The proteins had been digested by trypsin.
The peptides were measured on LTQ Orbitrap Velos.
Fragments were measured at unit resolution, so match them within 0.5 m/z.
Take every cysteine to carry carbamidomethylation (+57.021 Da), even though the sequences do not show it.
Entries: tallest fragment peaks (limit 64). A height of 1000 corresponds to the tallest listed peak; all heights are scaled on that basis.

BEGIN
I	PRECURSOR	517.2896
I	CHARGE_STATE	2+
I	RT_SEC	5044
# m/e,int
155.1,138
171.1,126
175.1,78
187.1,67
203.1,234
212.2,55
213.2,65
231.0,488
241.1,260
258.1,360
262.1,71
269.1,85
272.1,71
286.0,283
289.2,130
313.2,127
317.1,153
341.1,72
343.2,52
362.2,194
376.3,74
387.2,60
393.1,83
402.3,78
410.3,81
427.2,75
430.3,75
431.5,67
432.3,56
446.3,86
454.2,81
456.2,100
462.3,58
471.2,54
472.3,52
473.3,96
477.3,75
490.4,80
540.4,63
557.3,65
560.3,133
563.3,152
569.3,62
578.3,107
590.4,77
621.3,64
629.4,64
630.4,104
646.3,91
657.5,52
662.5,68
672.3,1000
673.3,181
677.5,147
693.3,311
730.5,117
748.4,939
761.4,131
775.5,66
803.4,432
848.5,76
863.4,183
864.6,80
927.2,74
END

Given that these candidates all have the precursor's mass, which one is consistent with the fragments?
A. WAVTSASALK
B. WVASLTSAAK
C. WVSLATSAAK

Candidate B. Match counts for b and y ions: 2 for A, 8 for B and 6 for C.

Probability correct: 0.99
Ions assigned: a2 (258.1), y3-NH3 (272.1), b2 (286.0), y3 (289.2), y4 (376.3), y5 (477.3), b5 (557.3), y6 (590.4), y7 (677.5), y8-H2O (730.5), y8 (748.4)